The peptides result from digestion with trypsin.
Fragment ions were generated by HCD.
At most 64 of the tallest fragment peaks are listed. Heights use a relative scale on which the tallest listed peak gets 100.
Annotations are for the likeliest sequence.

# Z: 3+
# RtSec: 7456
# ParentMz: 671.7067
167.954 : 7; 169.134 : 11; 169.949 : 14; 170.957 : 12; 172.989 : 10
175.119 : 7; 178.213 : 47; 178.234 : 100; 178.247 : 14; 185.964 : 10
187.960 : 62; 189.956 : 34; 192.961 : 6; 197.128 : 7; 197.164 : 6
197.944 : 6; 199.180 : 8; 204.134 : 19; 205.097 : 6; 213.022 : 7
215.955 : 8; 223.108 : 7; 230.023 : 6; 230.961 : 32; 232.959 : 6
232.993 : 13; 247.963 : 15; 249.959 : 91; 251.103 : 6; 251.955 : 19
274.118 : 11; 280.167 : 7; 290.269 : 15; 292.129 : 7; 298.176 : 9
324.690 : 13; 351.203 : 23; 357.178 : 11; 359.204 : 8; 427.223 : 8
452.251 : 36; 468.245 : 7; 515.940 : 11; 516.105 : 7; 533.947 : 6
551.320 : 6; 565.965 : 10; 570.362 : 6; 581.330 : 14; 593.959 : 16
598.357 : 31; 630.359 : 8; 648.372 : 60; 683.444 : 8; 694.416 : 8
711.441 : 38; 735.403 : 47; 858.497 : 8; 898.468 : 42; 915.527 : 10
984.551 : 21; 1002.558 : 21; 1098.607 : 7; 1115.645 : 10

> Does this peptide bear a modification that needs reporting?
No, none to report.

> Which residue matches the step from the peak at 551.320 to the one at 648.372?
The gap comes to 97.052. The residue that fits is proline (P), residue mass 97.053.

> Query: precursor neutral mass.
Taking the proton mass 1.00728 off the m/z and then multiplying by 3 gives 2012.098 Da.

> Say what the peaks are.
204.134 = y2, 351.203 = y3, 452.251 = y4, 551.320 = y5, 648.372 = y6, 324.690 = y6^2, 735.403 = y7, 898.468 = y8, 598.357 = b5, 711.441 = b6, 915.527 = b8, 1002.558 = b9, 1115.645 = b10, 630.359 = y6-H2O, 359.204 = y7-H2O^2, 468.245 = b4-NH3, 581.330 = b5-NH3, 694.416 = b6-NH3, 984.551 = b9-H2O, 570.362 = a5, 683.444 = a6, 274.118 = int. FGS-H2O, 280.167 = int. PVT-H2O, 292.129 = int. FGS, 298.176 = int. PVT, 357.178 = int. LEN

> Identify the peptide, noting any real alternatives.
KLENLIFGSLYSPVTFGK
P(correct): 99%
Next best: none found

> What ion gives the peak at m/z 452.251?
Ion: y4. m/z: 452.251. Corresponds to the last 4 residues (TFGK), charge 1+.

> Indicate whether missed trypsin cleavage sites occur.
The sequence shows 1: after K1.